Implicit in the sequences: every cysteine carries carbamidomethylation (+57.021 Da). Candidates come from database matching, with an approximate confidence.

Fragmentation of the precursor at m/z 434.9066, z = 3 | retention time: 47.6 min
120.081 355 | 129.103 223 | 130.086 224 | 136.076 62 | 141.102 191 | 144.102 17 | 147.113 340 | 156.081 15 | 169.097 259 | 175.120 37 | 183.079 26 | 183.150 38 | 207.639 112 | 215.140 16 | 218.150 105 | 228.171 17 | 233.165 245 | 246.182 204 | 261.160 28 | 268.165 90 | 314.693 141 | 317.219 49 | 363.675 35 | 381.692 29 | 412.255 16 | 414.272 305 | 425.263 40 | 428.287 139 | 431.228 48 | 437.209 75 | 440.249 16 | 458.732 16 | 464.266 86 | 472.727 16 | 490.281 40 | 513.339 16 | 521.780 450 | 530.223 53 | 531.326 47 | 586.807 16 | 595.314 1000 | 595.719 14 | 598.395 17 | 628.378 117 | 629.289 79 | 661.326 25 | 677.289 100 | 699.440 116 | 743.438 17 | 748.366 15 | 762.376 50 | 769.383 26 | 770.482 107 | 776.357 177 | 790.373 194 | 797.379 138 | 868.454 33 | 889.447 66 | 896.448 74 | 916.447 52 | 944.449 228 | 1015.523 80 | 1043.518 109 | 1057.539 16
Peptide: LFDREEVPAVK (confidence 0.99)
Mods: none; Molecular formula: C59H95N15O18; Precursor mass error: +0.0 ppm; Cleavages seen: 9 of 10; Source protein: Uncharacterized protein (EHO51_01065, A0A3G8M0H8); Location: 106-116; Measured neutral mass: 1301.698 Da; Order taken from the database: R4-E5
Labelled peaks: 120.081 -> immonium F; 129.103 -> y1-H2O; 130.086 -> y1-NH3; 141.102 -> int PA-CO; 147.113 -> y1; 169.097 -> int PA; 207.639 -> y4++; 228.171 -> y2-H2O; 233.165 -> a2; 246.182 -> y2; 261.160 -> b2; 268.165 -> int VPA; 317.219 -> y3; 414.272 -> y4; 464.266 -> y8++; 513.339 -> y5; 521.780 -> y9++; 530.223 -> int DREE; 586.807 -> y10-NH3++; 595.314 -> y10++; 661.326 -> b5; 762.376 -> a6; 790.373 -> b6; 889.447 -> b7; 1057.539 -> b9

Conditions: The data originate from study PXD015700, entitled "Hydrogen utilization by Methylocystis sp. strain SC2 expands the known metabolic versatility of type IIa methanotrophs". Organism of origin: Methylocystis hydrogenophila. Recorded for this sample: strain: SC2; material: cells. Proteolysis: trypsin. The instrument in this experiment was Q Exactive.